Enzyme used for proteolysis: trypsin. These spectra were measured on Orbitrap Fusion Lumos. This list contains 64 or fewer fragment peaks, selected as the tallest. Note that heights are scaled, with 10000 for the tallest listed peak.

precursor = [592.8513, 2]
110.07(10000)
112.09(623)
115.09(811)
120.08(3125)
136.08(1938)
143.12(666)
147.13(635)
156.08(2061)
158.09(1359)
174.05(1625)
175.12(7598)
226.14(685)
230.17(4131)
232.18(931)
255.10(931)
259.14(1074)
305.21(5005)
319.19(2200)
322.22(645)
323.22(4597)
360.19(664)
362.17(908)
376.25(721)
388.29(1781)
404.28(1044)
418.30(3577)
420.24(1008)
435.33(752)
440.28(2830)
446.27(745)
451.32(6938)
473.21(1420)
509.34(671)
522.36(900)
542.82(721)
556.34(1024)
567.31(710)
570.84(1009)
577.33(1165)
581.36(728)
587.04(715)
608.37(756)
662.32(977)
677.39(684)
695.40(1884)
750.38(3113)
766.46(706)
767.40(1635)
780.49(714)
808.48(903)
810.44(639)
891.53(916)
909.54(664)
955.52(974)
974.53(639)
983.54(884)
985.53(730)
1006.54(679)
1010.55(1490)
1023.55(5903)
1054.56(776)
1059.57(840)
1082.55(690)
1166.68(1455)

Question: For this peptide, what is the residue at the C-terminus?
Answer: Arginine, written R.

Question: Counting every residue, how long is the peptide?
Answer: 7 amino acid residues.

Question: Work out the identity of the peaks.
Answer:
mz,ion
112.09,R-17 immonium
158.09,y1-17
175.12,y1
259.14,y2-17
305.21,cleaved tag
360.19,y3-17
418.30,b1
577.33,y5
608.37,b2
677.39,b3-18
695.40,b3
750.38,y6-17
767.40,y6
780.49,a4
808.48,b4
891.53,b5-18
909.54,b5

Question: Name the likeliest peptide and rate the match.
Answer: (+304.21)-LW(+3.99)SLTTR [90%]

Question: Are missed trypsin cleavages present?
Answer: Count: 0.

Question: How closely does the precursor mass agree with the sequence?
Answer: The calculated m/z is 592.8516, so the error is -0.4 ppm.

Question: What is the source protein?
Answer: Probable leucine--tRNA ligase, mitochondrial (Lars2, Q8VDC0), residues 694 to 700.

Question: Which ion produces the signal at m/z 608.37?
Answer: m/z 608.37 is identified as b2, representing the first 2 residues (LW), charge 1+.